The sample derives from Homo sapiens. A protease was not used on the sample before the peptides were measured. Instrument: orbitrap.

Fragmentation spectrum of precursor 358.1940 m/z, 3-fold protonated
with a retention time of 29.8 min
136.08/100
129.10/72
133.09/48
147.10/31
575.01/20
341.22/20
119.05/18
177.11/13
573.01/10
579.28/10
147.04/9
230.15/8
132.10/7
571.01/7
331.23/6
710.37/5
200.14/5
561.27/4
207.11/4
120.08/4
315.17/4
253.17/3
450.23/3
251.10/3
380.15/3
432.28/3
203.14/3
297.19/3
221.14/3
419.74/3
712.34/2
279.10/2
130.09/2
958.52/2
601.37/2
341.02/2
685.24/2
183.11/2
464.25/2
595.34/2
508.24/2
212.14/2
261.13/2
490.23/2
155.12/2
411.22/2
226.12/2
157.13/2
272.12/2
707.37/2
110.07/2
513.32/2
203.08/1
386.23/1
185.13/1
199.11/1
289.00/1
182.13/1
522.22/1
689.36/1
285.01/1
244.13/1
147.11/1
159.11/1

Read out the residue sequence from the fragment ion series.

The precursor appears at m/z 358.1940 with charge 3+; its neutral mass is 1071.560 Da.

y series, read from the C-terminus, starting from water plus a proton (19.018):
y1 132.10: +113.08 = L/I
y2 203.14: +71.04 = A
y3 331.23: +128.09 = K
y4 432.28: +101.05 = T
y5 595.34: +163.06 = Y
y6 710.37: +115.03 = D
Whole peptide (MH+) minus the last y ion: 362.20 = an open gap

That gives [362.20 Da]DYTKAL; these steps do not settle the rest. Mass does not tell L from I, so L stands for either.

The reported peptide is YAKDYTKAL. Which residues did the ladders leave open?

362.20 Da is YAK, whose residues add up to 362.195.
Peptide mass: 1071.560 Da (calculated).

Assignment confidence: 0.99
Assignments: 136.08 imm. Y, 132.10 y1+, 331.23 y3+, 710.37 y6+, 207.11 a2+, 315.17 internal AKD, 380.15 internal DYT, 432.28 y4+, 203.14 y2+, 419.74 y7++, 464.25 internal YTKA, 595.34 y5+, 508.24 internal KDYT, 411.22 y7-NH3++, 185.13 y2-H2O+